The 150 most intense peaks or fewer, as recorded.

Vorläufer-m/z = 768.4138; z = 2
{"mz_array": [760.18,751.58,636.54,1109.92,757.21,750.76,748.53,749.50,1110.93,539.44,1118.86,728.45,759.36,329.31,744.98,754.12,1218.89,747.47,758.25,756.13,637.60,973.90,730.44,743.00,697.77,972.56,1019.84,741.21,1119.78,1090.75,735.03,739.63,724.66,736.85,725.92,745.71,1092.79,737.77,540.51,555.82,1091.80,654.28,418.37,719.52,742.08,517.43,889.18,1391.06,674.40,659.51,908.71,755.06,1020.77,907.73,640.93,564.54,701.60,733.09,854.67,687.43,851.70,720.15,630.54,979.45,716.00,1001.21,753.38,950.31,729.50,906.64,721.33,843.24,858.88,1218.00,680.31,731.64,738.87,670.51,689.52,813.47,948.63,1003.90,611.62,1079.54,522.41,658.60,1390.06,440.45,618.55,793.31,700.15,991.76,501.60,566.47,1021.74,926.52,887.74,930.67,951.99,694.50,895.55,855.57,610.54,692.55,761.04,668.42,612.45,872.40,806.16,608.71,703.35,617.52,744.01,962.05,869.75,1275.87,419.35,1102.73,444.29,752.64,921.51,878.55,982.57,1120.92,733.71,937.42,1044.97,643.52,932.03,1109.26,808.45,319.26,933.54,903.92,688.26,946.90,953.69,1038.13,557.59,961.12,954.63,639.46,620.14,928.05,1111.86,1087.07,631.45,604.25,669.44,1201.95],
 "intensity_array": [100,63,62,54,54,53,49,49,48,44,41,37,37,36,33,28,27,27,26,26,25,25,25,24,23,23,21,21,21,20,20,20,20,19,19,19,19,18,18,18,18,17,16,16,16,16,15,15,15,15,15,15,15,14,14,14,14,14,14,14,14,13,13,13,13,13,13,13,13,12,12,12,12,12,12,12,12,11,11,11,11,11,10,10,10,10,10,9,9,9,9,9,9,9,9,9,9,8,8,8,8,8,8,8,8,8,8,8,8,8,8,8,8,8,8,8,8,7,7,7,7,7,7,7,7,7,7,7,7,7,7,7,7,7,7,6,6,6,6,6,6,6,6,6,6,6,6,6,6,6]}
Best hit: AANGIHNDIIVVGDK (prob. 99%)
Elemental formula: C66H110N20O22
Calculated monoisotopic mass: 1534.8104 Da
Share of listed intensity explained: 17%
Cleavages seen: 9 of 14
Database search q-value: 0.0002
Precursor neutral mass: 1534.813 Da
Residues whose order the peaks leave open: N3-I5, D8-I9, G13-D14
Ion assignments: 319.26 y3 | 418.37 y4 | 517.43 y5 | 564.54 b6 | 630.54 y6 | 631.45 y6 M+1 | 697.77 y13^2+ | 759.36 precursor-H2O^2+ | 858.88 y8 | 906.64 b9 | 972.56 y9 | 1019.84 b10 | 1020.77 b10 M+1 | 1109.92 y10 | 1110.93 y10 M+1 | 1118.86 b11 | 1119.78 b11 M+1 | 1218.00 b12 | 1390.06 b14

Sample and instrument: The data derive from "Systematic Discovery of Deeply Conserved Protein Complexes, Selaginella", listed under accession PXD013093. Source species: Selaginella moellendorffii. Recorded for this sample: run type: fraction series; material: green tissue; extract: native protein extract, size exclusion chromatography; fraction: SEC fraction 05. Digest: trypsin. Spectrometer: Orbitrap Fusion Lumos. Expect fragment mass errors of up to 0.5 m/z.